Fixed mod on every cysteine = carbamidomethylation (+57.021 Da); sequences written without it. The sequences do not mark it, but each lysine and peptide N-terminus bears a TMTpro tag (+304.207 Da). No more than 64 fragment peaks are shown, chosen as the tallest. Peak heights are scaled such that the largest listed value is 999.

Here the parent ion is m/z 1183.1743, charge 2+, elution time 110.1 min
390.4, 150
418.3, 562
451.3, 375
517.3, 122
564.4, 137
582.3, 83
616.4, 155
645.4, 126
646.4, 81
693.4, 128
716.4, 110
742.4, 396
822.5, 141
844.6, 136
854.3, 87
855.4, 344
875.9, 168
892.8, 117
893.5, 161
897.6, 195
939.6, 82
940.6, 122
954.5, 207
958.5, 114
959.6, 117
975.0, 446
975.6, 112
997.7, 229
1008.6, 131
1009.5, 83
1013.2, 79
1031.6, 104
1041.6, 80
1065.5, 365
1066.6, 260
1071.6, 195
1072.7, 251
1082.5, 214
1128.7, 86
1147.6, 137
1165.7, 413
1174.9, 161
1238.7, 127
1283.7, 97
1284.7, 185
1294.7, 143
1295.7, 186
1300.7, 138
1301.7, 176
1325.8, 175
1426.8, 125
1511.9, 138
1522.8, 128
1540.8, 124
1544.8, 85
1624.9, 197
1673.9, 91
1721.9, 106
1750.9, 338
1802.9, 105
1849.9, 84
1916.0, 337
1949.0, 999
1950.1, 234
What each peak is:
* 451.3 = y1 +K
* 564.4 = y2 +I
* 693.4 = y3 +E
* 822.5 = y4 +E
* 1008.6 = y5 +W
* 1065.5 = y6 +G
* 1294.7 = y8 +TQ
* 975.0 = y14^2+
* 418.3 = b1 +L
* 517.3 = b2 +V
* 645.4 = b3 +Q
* 716.4 = b4 +A
* 844.6 = b5 +Q
* 958.5 = b6 +N
* 1071.6 = b7 +L
* 1300.7 = b9 +TQ
* 940.6 = b6-H2O
* 1283.7 = b9-NH3
* 390.4 = a1
* 1009.5 = y5 isotope
* 1066.6 = y6 isotope
Call: LVQAQNLTQGWEEIK (near certain)
Modifications: only the fixed ones
Molecular formula: C94[13C]14H175N23[15N]4O31
Precursor error: +1.8 ppm
Matched intensity: 34%
Backbone bonds with an ion: 13 of 14
Organism: Rattus norvegicus

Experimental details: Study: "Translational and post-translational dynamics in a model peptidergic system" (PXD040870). Sample from Rattus norvegicus. Sample details: strain: Sprague Dawley; material: supraoptic nucleus (neuronal cell bodies); group: treatments mixed within TMT plex: control and 48 h water deprivation; fraction: 12. Digestion was done with trypsin. Instrument: Orbitrap Fusion Lumos; fragmentation: CID. Expect fragment mass errors of up to 0.5 m/z.